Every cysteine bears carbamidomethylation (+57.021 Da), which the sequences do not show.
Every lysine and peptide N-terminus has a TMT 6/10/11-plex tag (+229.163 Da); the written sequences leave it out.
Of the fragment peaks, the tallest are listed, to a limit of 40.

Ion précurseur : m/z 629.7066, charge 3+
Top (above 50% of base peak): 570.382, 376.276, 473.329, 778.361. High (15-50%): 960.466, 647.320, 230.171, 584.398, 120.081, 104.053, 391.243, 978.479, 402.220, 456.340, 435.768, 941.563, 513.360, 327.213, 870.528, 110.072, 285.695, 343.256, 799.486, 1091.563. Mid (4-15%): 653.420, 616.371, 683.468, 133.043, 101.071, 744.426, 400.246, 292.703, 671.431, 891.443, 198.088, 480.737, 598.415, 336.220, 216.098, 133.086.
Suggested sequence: GN[+0.9840]GTSMISLIIPPK - 98%
Theoretical neutral mass: 1886.0953 Da | Precursor mass error: +1.4 ppm | Intensity explained: 57% | Bonds covered: 10 of 13 | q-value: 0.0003 | Protein: Eukaryotic peptide chain release factor subunit 1 (ETF1, P62495) | Position in protein: 29-42 | Neutral mass: 1886.098 Da
Assignments: 104.053 immonium M; 230.171 tag ion; 285.695 y3++; 376.276 y1; 402.220 b2; 473.329 y2; 570.382 y3; 647.320 b5; 683.468 y4; 778.361 b6; 891.443 b7; 960.466 b8-H2O; 978.479 b8; 1091.563 b9

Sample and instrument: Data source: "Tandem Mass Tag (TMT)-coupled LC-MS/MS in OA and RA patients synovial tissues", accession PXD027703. Biological source: Homo sapiens. Sample conditions: run type: fraction series; material: synovial tissue; mixed groups: rheumatoid arthritis pools and osteoarthritis pools; extract: high pH reversed-phase peptide fraction. The digesting enzyme was trypsin. The fragmentation method was HCD, and the measurements were made on Q Exactive.